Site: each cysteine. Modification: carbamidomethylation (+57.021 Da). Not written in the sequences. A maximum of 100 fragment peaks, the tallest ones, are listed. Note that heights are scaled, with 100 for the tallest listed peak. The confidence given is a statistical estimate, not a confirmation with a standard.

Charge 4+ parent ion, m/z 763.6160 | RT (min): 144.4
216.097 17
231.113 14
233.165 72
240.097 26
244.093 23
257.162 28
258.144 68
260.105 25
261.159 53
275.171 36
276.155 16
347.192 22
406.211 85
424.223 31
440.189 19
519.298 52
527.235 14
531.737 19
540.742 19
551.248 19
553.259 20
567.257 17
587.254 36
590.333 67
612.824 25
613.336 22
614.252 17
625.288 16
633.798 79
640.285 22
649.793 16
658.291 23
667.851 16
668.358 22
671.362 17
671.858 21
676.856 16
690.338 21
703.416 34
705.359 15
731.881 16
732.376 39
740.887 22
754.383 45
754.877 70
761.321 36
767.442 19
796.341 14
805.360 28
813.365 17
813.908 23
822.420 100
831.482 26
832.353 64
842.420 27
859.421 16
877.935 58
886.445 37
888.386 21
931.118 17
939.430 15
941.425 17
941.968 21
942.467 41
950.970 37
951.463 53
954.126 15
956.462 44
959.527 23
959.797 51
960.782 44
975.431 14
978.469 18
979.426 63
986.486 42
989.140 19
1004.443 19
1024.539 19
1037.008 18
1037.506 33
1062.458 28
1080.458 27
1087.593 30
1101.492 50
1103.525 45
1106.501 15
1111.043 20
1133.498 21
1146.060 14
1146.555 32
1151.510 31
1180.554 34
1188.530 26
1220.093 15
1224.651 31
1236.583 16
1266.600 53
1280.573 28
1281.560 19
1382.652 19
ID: SSSGSAHFAFTAEQYQQHQQQLALMQK
Match probability: 99%
Formula: C132H199N39O43S; Monoisotopic mass: 3050.4305 Da; Matched intensity: 51%; Backbone bonds with an ion: 20 of 26; Species: Homo sapiens
Identified fragments: int GSA = 216.097; b3-H2O = 244.093; y2-H2O = 257.162; y2-NH3 = 258.144; int MQ = 260.105; y2 = 275.171; y3 = 406.211; y4 = 519.298; b11-H2O++ = 531.737; b11++ = 540.742; b12-H2O++ = 567.257; y5 = 590.333; y10++ = 612.824; b7 = 614.252; y11++ = 676.856; y6 = 703.416; y12-NH3++ = 732.376; y12++ = 740.887; b8 = 761.321; y13-NH3++ = 813.908; y13++ = 822.420; y7 = 831.482; b9 = 832.353; y14-NH3++ = 877.935; y14++ = 886.445; y15-H2O++ = 941.968; y15-NH3++ = 942.467; y15++ = 950.970; y15++ iso1 = 951.463; y8 = 959.527; y25+++ = 959.797; b10 = 979.426; y16++ = 986.486; y17++ = 1037.008; y17++ iso1 = 1037.506; b11-H2O = 1062.458; b11 = 1080.458; y9 = 1087.593; b12-H2O = 1133.498; y19++ = 1146.060; y19++ iso1 = 1146.555; b12 = 1151.510; y10 = 1224.651

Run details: Species of origin: Homo sapiens. Sample details: strain: LoVo. The digest was prepared with trypsin. Fragmentation: HCD.